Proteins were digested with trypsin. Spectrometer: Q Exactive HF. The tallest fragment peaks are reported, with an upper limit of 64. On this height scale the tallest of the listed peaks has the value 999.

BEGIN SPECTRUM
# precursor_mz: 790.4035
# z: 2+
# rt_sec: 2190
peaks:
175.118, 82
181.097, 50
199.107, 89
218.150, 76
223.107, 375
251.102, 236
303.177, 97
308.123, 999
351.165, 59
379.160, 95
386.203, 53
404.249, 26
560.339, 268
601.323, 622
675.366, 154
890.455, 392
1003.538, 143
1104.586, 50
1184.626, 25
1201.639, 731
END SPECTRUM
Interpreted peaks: 218.150 [y2], 404.249 [y4], 560.339 [y6], 675.366 [y7], 890.455 [y9], 1003.538 [y10], 1104.586 [y11], 1201.639 [y12], 601.323 [y12++], 251.102 [b2], 308.123 [b3], 379.160 [b4], 386.203 [y8-H2O++], 223.107 [a2], 351.165 [a4], 181.097 [internal PT-H2O], 199.107 [internal PT]
Best hit: SYGAPTITNDGVSVAK
Match probability: 99%
Other possibilities: none found
Chemical formula: C68H110N18O25 | Calculated monoisotopic mass: 1578.7890 Da | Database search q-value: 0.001 | Neutral mass: 1578.792 Da | Order not shown by the fragments: S1-Y2, T8-N9, G11-V12, S13-V14, A15-K16